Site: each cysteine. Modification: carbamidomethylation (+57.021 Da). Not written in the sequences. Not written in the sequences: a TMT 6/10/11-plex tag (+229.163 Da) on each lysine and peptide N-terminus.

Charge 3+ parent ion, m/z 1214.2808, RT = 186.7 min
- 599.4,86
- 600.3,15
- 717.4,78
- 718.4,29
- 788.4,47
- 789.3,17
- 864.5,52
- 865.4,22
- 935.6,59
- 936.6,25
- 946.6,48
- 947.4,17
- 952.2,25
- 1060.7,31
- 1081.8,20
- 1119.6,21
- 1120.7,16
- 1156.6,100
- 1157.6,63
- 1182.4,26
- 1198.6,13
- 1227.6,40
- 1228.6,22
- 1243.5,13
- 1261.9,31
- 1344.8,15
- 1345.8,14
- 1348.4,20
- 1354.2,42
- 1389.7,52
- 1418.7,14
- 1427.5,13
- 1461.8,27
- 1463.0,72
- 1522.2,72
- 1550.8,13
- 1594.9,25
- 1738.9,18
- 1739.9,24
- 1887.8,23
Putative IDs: {"QLQPPAAPSPQSYGSPASWSFAPLSAAPSPSSSR": "highly likely"}
Modified residues: only the fixed ones | Elemental formula: C160[13C]4H247N42[15N]O51 | Calculated monoisotopic mass: 3639.8161 Da | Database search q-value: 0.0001 | Organism: Homo sapiens | Observed mass: 3639.821 Da | Residues whose order the peaks leave open: Q1-Q3, P4-A6, P8-S9, P10-Q11, S12-Y13, G14-S15, P16-W19, S20-F21, P23-L24, S25-A26, P28-R34
Peak identities: b(3) (599.4) | b(3)+i (600.3) | y(7) (717.4) | y(7)+i (718.4) | y(8) (788.4) | y(8)+i (789.3) | b(6) (864.5) | b(6)+i (865.4) | b(7) (935.6) | b(7)+i (936.6) | y(10) (946.6) | y(10)+i (947.4) | y(19)^2 (952.2) | b(19)-H2O^2 (1081.8) | b(9) (1119.6) | b(9)+i (1120.7) | y(12) (1156.6) | y(12)+i (1157.6) | b(21)-H2O^2 or b(10)-H2O (1198.6) | y(13) (1227.6) | y(13)+i (1228.6) | b(22)^2 (1243.5) | y(25)^2 (1261.9) | b(11) (1344.8) | b(11)+i (1345.8) | b(24)^2 (1348.4) | b(26)-H2O^2 or b(26)-NH3^2 (1418.7) | b(26)^2 (1427.5) | y(15) (1461.8) | b(27)^2 (1463.0) | y(31)^2 (1522.2) | b(13) (1594.9) | b(15) (1738.9) | b(15)+i (1739.9)

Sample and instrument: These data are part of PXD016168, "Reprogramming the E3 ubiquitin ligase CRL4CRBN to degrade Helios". The origin of the sample is Homo sapiens. The sample: run type: fraction series; strain: Jurkat; material: cells; health: T-cell acute lymphoblastic leukemia cell line; time: 4 hours; tmt channels: vehicle (DMSO) x3, ALV1 1 µM, ALV2 1 µM; fraction: 3. Digestion: trypsin. Acquisition details: instrument Orbitrap Fusion Lumos, fragmentation CID. Expect fragment mass errors of up to 0.5 m/z.